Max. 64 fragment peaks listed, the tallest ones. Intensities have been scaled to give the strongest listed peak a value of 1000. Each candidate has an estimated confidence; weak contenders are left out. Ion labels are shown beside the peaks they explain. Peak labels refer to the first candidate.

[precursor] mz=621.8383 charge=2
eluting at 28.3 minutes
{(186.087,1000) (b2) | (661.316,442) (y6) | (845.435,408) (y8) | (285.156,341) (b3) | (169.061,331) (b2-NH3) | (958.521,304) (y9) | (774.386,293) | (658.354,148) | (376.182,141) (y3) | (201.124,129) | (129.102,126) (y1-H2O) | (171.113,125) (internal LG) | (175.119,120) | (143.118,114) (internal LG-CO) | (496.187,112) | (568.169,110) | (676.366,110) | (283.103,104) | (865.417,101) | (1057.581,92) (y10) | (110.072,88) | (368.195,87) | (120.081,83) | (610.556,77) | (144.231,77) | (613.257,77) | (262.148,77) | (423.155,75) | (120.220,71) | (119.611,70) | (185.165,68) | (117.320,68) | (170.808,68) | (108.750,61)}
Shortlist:
1. GQVIALGEVNDK: 99%
Elemental formula: C53H91N15O19 | Theoretical neutral mass: 1241.6616 Da | Bonds covered: 5 of 11 | Protein: PTS system, beta-glucoside-specific IIABC component, bglF3 (bglF3, Q184V3) | Species: Clostridioides difficile | Precursor neutral mass: 1241.662 Da

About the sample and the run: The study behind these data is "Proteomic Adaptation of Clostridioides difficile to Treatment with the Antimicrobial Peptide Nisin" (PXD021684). Sample origin: Clostridioides difficile 630. Experimental condition: strain: 630Δerm; genotype: wild type; material: cells; medium: brain heart infusion; treatment: none (control, before nisin); time: 0 min; extract: membrane fraction; method: Q Exactive, top10 DDA. Protease used: trypsin. Peptide fragmentation: HCD.